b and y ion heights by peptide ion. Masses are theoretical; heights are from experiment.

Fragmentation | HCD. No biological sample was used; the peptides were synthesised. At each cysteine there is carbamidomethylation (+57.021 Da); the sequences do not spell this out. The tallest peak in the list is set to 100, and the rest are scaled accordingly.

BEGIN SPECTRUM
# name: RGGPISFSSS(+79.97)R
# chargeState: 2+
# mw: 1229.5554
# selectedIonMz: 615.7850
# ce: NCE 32
MZ	Relative intensity	label
175.119	62	y1
214.130	11	b2
271.151	8	b3
481.288	40	b5
568.320	35	b6
715.389	41	b7
802.421	100	b8
889.453	25	b9
END SPECTRUM

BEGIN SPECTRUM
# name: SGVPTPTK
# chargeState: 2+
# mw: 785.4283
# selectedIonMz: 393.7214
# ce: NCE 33
MZ	Relative intensity	label
145.061	11	b2
147.113	17	y1
244.129	5	b3
248.160	13	y2
272.160	13	y5 2+
345.213	100	y3
446.261	16	y4
543.314	39	y5
642.382	2	y6
699.404	1	y7
END SPECTRUM

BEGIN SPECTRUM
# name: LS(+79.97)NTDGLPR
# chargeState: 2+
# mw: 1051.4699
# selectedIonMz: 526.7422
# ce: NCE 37
MZ	Relative intensity	label
175.119	13	y1
272.172	37	y2
281.090	2	b2
385.256	5	y3
442.277	100	y4
557.304	30	y5
658.352	19	y6
772.395	10	y7
939.393	1	y8
END SPECTRUM

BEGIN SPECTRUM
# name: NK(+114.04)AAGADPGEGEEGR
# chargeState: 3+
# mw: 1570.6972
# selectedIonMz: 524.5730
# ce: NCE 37
MZ	Relative intensity	label
175.119	9	y1
232.140	29	y2
357.188	26	b2
361.183	20	y3
371.678	3	b7 2+
415.686	51	y8 2+
428.225	20	b3
490.226	9	y4
499.262	13	b4
547.247	99	y5
556.284	7	b5
627.321	11	b6
676.290	40	y6
733.311	100	y7
742.348	27	b7
830.364	45	y8
896.422	5	b9
END SPECTRUM

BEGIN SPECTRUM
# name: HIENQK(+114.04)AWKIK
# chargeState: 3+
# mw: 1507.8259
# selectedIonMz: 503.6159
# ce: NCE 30
MZ	Relative intensity	label
147.113	100	y1
251.150	47	b2
260.197	37	y2
380.193	11	b3
388.292	34	y3
432.720	29	b6 2+
444.277	10	y6 2+
494.236	25	b4
561.278	17	b8 2+
574.371	33	y4
622.294	53	b5
625.325	31	b9 2+
629.849	31	y9 2+
645.408	89	y5
681.867	36	b10 2+
686.391	41	y10 2+
887.546	10	y6
935.469	15	b7
1121.549	10	b8
END SPECTRUM

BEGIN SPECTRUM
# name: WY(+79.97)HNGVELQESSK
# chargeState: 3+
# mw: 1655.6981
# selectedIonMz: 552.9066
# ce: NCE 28
MZ	Relative intensity	label
147.113	36	y1
234.145	29	y2
321.177	29	y3
346.185	12	y6 2+
369.623	60	b5 2+
450.219	29	y4
460.240	11	y8 2+
483.679	31	b7 2+
578.278	50	y5
691.362	83	y6
735.817	33	y12 2+
738.240	36	b5
820.405	100	y7
837.308	12	b6
919.473	11	y8
966.351	31	b7
END SPECTRUM

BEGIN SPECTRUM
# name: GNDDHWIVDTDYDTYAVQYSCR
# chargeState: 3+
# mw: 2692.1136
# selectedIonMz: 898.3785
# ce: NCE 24
MZ	Relative intensity	label
175.119	13	y1
335.150	15	y2
357.155	3	y5 2+
406.690	4	y6 2+
422.182	40	y3
523.740	5	y8 2+
539.184	4	b5
585.245	68	y4
634.763	10	b11 2+
713.304	100	y5
716.294	10	b12 2+
725.264	6	b6
773.808	12	b13 2+
812.372	88	y6
824.332	40	b14 2+
838.348	22	b7
883.409	97	y7
905.863	12	b15 2+
937.416	36	b8
941.382	23	b16 2+
1046.472	42	y8
1052.443	11	b9
1136.477	6	b19 2+
1147.520	21	y9
1262.547	23	y10
1268.518	24	b11
1425.610	4	y11
1431.581	4	b12
1647.656	4	b14
END SPECTRUM

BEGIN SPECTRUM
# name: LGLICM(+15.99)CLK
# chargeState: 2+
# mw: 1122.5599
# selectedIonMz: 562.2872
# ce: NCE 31
MZ	Relative intensity	label
147.113	8	y1
171.113	17	b2
260.197	2	y2
284.197	38	b3
364.150	4	y5 2+
397.281	3	b4
420.228	9	y3
420.692	15	y6 2+
477.234	5	y7 2+
505.745	1	y8 2+
567.263	14	y4
727.294	100	y5
840.378	57	y6
953.462	11	y7
1010.483	39	y8
END SPECTRUM

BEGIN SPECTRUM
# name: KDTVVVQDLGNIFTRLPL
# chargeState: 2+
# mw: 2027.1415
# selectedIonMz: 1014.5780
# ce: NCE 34
MZ	Relative intensity	label
229.155	46	y2
244.129	100	b2
342.239	4	y3
345.177	28	b3
444.245	58	b4
543.314	78	b5
599.388	25	y5
641.854	1	b12 2+
642.382	49	b6
743.425	1	y13 2+
746.456	42	y6
770.441	14	b7
842.493	1	y15 2+
843.962	35	b15 2+
859.540	14	y7
885.468	23	b8
900.504	41	b16 2+
949.031	2	b17 2+
973.583	13	y8
998.552	10	b9
1030.604	65	y9
1055.573	2	b10
1143.688	64	y10
1169.616	5	b11
1258.715	52	y11
1282.700	5	b12
1386.774	55	y12
1485.842	34	y13
1584.911	5	y14
END SPECTRUM